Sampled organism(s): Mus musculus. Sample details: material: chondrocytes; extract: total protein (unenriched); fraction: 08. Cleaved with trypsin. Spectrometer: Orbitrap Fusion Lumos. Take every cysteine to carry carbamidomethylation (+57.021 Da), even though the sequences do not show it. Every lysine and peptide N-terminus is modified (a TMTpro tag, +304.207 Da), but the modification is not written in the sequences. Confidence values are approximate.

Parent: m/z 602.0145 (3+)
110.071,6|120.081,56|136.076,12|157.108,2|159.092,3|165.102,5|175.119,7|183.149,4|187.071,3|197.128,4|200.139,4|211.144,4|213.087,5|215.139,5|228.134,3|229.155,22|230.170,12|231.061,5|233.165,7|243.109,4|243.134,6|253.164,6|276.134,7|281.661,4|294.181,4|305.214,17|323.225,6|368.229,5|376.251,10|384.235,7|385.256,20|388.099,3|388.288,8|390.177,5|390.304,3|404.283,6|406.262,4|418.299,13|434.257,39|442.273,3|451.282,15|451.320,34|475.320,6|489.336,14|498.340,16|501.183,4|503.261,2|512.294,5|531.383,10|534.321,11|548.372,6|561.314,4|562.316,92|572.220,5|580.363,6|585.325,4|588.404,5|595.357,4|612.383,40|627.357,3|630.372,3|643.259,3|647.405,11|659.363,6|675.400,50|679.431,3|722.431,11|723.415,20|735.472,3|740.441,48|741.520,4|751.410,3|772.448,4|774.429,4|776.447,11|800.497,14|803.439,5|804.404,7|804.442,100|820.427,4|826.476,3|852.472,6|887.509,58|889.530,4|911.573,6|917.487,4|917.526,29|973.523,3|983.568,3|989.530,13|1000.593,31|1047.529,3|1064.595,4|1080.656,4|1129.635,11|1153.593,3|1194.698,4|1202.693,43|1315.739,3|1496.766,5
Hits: {"EQLELFQNIRPL": "99%"}
PTMs: only the fixed ones; Elemental formula: C76[13C]7H135N19[15N]2O23; Theoretical neutral mass: 1803.0215 Da; Precursor mass error: +0.1 ppm; Bond coverage: 10 of 11; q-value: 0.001; Taxon: Mus musculus; Neutral mass: 1803.022 Da; Order not shown by the fragments: P11-L12
Peaks accounted for: imm F = 120.081 | NI-CO internal = 200.139 | y2-H2O = 211.144 | LE-CO internal = 215.139 | NI internal = 228.134 | y2 = 229.155 | QN internal = 243.109 | LE internal = 243.134 | FQ internal = 276.134 | tag ion = 305.214 | y3-NH3 = 368.229 | NIR internal = 384.235 | y3 = 385.256 | FQN internal = 390.177 | a1 = 406.262 | b1 = 434.257 | y4 = 498.340 | LFQN internal = 503.261 | QNIR internal = 512.294 | a2 = 534.321 | b2 = 562.316 | y5-NH3 = 595.357 | y5 = 612.383 | a3 = 647.405 | b3 = 675.400 | y6-NH3 = 723.415 | y6 = 740.441 | a4 = 776.447 | b4 = 804.442 | y7 = 887.509 | a5 = 889.530 | b5 = 917.526 | y8-NH3 = 983.568 | y8 = 1000.593 | b6 = 1064.595 | y9 = 1129.635